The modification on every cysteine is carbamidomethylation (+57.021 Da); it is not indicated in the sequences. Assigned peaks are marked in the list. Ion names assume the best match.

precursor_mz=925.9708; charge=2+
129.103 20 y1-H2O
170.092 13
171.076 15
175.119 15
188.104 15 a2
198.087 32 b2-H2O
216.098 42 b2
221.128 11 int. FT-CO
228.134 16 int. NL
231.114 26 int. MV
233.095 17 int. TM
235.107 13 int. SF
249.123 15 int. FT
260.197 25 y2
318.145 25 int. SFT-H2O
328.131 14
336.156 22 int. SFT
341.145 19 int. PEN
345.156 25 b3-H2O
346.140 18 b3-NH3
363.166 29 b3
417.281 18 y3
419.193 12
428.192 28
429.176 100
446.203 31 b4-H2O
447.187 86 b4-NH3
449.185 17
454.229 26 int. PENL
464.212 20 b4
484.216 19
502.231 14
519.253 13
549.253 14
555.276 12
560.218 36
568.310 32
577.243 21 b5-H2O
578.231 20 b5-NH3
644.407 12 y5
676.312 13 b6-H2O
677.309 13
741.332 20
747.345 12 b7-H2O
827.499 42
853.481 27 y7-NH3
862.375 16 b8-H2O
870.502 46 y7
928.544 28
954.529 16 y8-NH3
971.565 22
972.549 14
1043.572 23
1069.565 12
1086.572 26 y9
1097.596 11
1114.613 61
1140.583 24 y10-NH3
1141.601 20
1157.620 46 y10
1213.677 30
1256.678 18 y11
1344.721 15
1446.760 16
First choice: QSFTMVADTPENLR(+0.98)LK
Confidence in the match: more likely than not
Not ruled out: QSFTMVADTPEN(+0.98)LRLK [less likely]
The site of the modification is ambiguous.
Taxon: Homo sapiens | Neutral mass: 1849.927 Da

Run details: Sample from Homo sapiens. Sample conditions: material: colon mucosa biopsy; clinical group: rheumatoid arthritis, gastrointestinal healthy; method: label-free LC-MS/MS, Q Exactive Plus, positive DDA. The protease used was trypsin. Method used for fragmentation: HCD.